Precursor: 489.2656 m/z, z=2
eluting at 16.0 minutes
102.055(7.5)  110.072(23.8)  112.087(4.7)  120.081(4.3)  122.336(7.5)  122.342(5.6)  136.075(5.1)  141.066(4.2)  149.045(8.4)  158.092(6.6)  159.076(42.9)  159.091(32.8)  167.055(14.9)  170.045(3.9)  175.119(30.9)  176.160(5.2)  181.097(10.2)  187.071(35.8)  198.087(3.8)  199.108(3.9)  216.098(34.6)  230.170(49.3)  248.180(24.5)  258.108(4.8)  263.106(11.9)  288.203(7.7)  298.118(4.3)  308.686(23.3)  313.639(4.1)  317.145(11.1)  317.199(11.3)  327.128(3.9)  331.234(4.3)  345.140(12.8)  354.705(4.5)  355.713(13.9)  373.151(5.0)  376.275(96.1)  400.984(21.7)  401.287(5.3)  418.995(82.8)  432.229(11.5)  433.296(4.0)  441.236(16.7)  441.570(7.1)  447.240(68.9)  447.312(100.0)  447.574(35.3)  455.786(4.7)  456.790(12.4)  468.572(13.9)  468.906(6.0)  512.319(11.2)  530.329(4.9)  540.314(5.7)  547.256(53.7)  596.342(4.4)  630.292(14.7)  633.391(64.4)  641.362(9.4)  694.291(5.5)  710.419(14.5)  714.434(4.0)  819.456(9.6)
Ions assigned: 102.055 immonium E, 141.066 b2-H2O, 159.076 b2, 159.091 immonium W, 198.087 b3-H2O, 216.098 b3, 230.170 intact tag, 258.108 internal AGE, 317.145 a4, 327.128 b4-H2O, 345.140 b4, 373.151 internal GEW, 376.275 y1, 447.312 y2, 633.391 y3, 819.456 y5
Candidate: SAGEWAK[TMT6plex] (0.98)
Calculated mass: 976.5181 Da; Precursor mass error: -1.5 ppm; Matched intensity: 41%; Cleavages seen: 5 of 6; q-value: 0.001; Species: Oceanidesulfovibrio marinus; Precursor neutral mass: 976.517 Da; Residues the ladder does not order: S1-A2

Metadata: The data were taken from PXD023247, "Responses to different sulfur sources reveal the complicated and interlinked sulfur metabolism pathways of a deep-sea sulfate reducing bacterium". Organism(s): Oceanidesulfovibrio marinus. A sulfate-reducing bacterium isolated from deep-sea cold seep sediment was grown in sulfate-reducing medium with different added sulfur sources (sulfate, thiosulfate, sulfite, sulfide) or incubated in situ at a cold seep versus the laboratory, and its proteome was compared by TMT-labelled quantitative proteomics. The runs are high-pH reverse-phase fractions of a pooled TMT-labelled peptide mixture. Conditions of this sample: run type: fraction series; strain: CS1; material: cells. The protein sample was treated with trypsin for digestion. Fragmentation by HCD; spectra measured on Q Exactive Plus.